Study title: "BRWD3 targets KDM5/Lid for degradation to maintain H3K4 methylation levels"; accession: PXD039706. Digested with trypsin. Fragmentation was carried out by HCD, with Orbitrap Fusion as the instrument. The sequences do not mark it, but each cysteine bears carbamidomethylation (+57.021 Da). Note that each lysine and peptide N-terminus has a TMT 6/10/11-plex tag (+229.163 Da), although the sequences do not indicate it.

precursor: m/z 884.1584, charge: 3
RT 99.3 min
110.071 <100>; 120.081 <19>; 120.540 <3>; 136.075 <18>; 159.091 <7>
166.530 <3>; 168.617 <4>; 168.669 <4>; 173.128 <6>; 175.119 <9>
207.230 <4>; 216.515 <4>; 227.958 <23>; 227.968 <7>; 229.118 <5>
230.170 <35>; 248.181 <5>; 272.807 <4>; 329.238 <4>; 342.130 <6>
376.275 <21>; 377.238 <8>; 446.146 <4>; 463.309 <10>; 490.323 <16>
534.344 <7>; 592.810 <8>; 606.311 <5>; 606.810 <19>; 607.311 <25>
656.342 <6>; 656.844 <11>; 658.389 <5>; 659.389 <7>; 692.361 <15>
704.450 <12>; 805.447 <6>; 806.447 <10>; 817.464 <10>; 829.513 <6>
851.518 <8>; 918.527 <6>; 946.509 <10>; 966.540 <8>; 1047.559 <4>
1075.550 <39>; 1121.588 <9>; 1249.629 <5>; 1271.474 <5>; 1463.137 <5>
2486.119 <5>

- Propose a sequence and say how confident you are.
  FLPTEEEHVFLIDFGLASK
Match confidence: 99%

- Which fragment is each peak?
  110.07 = imm(H); 120.08 = imm(F); 229.12 = int. ID; 230.17 = tag ion; 376.28 = y1; 377.24 = b1; 463.31 = y2; 490.32 = b2; 534.34 = y3; 606.81 = b8++; 607.31 = b8++ iso1; 656.34 = b9++; 704.45 = y5; 817.46 = b5; 851.52 = y6; 946.51 = b6; 966.54 = y7; 1047.56 = a7; 1075.55 = b7

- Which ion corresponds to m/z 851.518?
  Ion: y6. m/z: 851.518. Corresponds to the last 6 residues (FGLASK), charge 1+.

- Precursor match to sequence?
  Computed m/z 884.1559, giving +2.8 ppm error.